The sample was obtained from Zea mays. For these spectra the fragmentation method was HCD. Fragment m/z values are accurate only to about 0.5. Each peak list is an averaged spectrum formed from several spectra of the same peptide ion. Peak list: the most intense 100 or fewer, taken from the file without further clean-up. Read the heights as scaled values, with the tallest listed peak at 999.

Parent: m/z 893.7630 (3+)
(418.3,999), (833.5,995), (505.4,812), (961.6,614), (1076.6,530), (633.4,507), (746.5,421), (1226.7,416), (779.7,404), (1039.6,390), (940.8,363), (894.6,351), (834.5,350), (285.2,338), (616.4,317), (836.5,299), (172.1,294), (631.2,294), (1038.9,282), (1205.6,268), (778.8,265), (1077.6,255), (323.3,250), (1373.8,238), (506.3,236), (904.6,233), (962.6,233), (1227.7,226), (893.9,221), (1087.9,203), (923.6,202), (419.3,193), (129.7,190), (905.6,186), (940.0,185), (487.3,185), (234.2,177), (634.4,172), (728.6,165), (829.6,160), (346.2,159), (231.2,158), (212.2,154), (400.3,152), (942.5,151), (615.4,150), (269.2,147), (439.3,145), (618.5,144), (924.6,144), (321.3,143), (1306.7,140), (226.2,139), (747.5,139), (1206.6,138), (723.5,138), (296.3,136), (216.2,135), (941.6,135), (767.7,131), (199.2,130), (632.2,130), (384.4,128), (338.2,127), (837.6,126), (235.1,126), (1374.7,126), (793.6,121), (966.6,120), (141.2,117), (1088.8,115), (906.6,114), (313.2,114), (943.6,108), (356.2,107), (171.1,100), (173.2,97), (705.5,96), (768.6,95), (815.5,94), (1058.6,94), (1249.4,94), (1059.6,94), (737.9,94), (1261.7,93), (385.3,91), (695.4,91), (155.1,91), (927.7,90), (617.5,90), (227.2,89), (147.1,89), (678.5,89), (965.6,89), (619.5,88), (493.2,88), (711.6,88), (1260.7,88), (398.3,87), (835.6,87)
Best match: GNLLTSHISSTDFTEDGASIQSPSSK, probability 99%
Modifications: none | Calculated mass: 2678.2671 Da | Explained intensity: 58% | Bond coverage: 20 of 25 | Residues the ladder does not order: G1-N2, T5-H7, S10-D12
Fragment assignments:
y1 147.1
b2 172.1
y2-18 216.2
y2 234.2
b3 285.2
y3 321.3
b4 398.3
y4-18 400.3
y4 418.3
y4+i 419.3
y5-18 487.3
y5 505.4
y5+i 506.3
y6-18 615.4
y6-17 616.4
y6-17+i 617.5
y6 633.4
y6+i 634.4
a7 695.4
b7-18 705.5
b7 723.5
b14(2+) 737.9
y7 746.5
y7+i 747.5
y8-18 815.5
y8 833.5
y8+i 834.5
b8 836.5
b8+i 837.6
y9 904.6
b9 923.6
b9+i 924.6
y10 961.6
y10+i 962.6
y11-18 1058.6
y11 1076.6
y11+i 1077.6
y12 1205.6
y12+i 1206.6
b12 1226.7
b12+i 1227.7
y13 1306.7
b13 1373.8
b13+i 1374.7